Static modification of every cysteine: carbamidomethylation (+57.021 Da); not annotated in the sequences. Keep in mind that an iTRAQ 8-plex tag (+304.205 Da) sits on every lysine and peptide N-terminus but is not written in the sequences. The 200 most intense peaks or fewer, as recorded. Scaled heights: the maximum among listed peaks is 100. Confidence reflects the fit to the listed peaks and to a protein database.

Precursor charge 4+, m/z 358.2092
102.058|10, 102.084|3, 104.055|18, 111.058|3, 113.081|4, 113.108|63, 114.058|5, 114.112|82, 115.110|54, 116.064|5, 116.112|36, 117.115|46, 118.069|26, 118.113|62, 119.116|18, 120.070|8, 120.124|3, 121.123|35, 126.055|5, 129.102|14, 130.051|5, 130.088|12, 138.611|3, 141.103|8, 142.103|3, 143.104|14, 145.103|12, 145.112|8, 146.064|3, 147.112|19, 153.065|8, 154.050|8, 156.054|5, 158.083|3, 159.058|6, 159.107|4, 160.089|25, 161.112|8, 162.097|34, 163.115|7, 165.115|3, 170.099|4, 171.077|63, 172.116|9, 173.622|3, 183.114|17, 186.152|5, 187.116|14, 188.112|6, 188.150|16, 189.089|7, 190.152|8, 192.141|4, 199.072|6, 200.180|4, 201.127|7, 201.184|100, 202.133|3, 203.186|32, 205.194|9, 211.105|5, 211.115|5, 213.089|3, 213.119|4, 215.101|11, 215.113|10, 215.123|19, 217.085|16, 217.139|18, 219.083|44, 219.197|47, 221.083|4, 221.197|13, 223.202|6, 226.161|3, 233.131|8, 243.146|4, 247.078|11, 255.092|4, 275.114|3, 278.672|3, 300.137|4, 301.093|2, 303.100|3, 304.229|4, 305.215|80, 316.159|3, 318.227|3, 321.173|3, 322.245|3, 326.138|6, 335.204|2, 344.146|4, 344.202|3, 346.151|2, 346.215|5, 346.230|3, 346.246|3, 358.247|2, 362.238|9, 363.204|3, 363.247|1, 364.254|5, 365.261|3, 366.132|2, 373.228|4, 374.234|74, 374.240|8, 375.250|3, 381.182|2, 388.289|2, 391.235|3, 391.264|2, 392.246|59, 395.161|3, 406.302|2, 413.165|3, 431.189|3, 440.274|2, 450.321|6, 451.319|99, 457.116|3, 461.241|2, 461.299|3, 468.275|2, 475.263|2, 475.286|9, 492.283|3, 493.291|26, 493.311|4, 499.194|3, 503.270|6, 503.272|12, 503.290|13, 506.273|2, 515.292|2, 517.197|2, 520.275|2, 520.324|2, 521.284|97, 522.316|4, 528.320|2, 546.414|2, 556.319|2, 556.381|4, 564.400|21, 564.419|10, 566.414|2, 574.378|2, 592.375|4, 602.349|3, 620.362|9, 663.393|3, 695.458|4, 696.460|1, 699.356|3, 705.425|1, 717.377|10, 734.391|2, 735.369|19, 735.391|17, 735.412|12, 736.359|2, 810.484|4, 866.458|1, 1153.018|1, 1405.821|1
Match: SEVDMLK
Estimated probability: 0.99
Calculated mass: 1428.8108 Da
Bond coverage: 6 of 6
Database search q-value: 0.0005
Protein: Annexin A2 (Anxa2, P07356)
Residues: 296-302
Order not fixed by the main ion series: none
Ion assignments: 104.055 is imm(M), 113.108 is tag reporter, 114.112 is tag reporter, 115.110 is tag reporter, 116.112 is tag reporter, 117.115 is tag reporter, 118.113 is tag reporter, 119.116 is tag reporter, 226.161 is y1(2+), 305.215 is tag ion, 326.138 is EVD-H2O internal, 344.146 is EVD internal, 364.254 is a1, 392.246 is b1, 451.319 is y1, 493.291 is a2, 503.272 is b2-H2O, 521.284 is b2, 564.400 is y2, 602.349 is b3-H2O, 620.362 is b3, 695.458 is y3, 696.460 is y3 iso1, 717.377 is b4-H2O, 735.391 is b4, 810.484 is y4

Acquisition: The sample is from Mus musculus. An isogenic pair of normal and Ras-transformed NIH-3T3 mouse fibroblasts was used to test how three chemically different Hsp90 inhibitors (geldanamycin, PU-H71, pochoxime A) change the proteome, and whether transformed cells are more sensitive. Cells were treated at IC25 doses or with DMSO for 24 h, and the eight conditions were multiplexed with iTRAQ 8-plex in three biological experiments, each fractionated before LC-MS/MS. Cell pellets after 24 h inhibitor or DMSO treatment; tryptic digestion, iTRAQ 8-plex labelling, peptide fractionation, LC-MS/MS on TripleTOF 5600, quantification with ProteinPilot. The sample: material: cultured fibroblast cells; time: 24 h treatment; medium: DMEM with 10% fetal bovine serum; mixed in run: normal NIH-3T3 and Ras-transformed NIH-3T3 cells treated with vehicle (DMSO), geldanamycin, PU-H71 or pochoxime A. Digestion enzyme: trypsin. Run on TripleTOF 5600.